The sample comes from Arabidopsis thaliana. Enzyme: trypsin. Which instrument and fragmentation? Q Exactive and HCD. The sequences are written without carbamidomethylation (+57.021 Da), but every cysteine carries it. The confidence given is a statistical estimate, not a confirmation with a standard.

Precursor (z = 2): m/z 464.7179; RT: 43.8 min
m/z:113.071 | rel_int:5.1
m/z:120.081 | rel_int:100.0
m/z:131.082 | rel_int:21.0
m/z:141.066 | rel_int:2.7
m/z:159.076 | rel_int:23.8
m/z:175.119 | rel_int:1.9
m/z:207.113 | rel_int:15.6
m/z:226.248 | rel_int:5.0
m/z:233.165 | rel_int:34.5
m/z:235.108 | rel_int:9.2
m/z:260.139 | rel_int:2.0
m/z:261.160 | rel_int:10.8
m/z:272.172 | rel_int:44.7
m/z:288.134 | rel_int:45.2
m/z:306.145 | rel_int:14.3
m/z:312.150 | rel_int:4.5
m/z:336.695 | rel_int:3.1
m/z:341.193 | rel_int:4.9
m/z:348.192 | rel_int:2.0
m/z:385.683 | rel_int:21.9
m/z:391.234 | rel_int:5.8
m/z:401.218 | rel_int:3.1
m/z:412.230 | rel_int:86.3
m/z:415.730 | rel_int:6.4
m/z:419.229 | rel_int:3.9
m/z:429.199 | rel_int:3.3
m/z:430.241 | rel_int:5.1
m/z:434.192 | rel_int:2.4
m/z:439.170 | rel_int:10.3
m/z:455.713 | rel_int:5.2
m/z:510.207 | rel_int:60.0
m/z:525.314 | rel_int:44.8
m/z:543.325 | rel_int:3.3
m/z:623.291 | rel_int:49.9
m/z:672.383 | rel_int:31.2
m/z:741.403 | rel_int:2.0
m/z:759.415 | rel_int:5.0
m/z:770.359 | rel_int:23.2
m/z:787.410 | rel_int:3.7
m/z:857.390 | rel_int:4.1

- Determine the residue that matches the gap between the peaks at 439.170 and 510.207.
  Measured gap 71.037 versus residue mass 71.037: a match to alanine (A).

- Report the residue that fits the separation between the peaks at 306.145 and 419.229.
  The gap amounts to 113.084; the matching residue is leucine or isoleucine (L/I) at residue mass 113.084.

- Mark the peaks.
  175.12 [y1] | 272.17 [y2] | 439.17 [y3] | 510.21 [y4] | 623.29 [y5] | 312.15 [y5 2+] | 770.36 [y6] | 385.68 [y6 2+] | 857.39 [y7] | 429.20 [y7 2+] | 159.08 [b2] | 306.15 [b3] | 419.23 [b4] | 341.19 [y3-H3PO4] | 412.23 [y4-H3PO4] | 525.31 [y5-H3PO4] | 672.38 [y6-H3PO4] | 336.70 [y6-H3PO4 2+] | 759.42 [y7-H3PO4] | 141.07 [b2-H2O] | 288.13 [b3-H2O] | 401.22 [b4-H2O] | 131.08 [a2] | 391.23 [a4] | 415.73 [prec-H3PO4 2+] | 455.71 [prec-H2O 2+] | 207.11 [int. SF-CO] | 233.17 [int. FI-CO] | 235.11 [int. SF] | 261.16 [int. FI] | 348.19 [int. SFI] | 120.08 [immonium F]

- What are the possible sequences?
  ASFIAS(+79.97)PR (99%)